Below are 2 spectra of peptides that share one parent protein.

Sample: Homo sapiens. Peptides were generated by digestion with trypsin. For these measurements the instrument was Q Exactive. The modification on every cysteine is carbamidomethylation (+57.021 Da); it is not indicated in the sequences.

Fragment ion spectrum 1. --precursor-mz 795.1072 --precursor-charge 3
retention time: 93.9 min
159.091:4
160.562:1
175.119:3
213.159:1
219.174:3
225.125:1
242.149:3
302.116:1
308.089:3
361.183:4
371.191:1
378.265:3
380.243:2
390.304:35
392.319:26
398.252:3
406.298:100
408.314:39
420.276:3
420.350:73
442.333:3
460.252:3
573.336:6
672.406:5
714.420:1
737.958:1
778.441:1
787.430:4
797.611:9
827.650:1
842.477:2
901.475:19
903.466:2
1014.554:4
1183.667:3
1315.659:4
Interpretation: LQELMKVLIDWINDVLVGER
Conf.: confident, 99%
Interpreted peaks: y1 (175.119), y3 (361.183), y4 (460.252), y5 (573.336), y6 (672.406), y7 (787.430), y8 (901.475), y9 (1014.554), y11 (1315.659), b2 (242.149), b3 (371.191), b7 (842.477), b10 (1183.667), b2-NH3 (225.125), immonium W (159.091)

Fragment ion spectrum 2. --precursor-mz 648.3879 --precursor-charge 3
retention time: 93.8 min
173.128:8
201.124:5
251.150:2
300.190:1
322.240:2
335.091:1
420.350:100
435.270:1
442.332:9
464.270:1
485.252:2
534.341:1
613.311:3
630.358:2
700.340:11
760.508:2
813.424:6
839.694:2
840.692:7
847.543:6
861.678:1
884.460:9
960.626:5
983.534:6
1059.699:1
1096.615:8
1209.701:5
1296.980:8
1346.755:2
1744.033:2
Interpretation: SLVAILHLLVALSQYFR
Conf.: confident, 99%
Interpreted peaks: y3 (485.252), y4 (613.311), y5 (700.340), y6 (813.424), y7 (884.460), y8 (983.534), y9 (1096.615), y10 (1209.701), y11 (1346.755), b2 (201.124), b3 (300.190), b8 (847.543), b9 (960.626), b10 (1059.699), a2 (173.128), internal-AILH (435.270)

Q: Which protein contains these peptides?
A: Alpha-parvin (PARVA, Q9NVD7).

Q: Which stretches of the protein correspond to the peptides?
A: LQELMKVLIDWINDVLVGER (94-113), SLVAILHLLVALSQYFR (186-202).

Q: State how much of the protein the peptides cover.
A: In residues: 37 of 372, or 10%.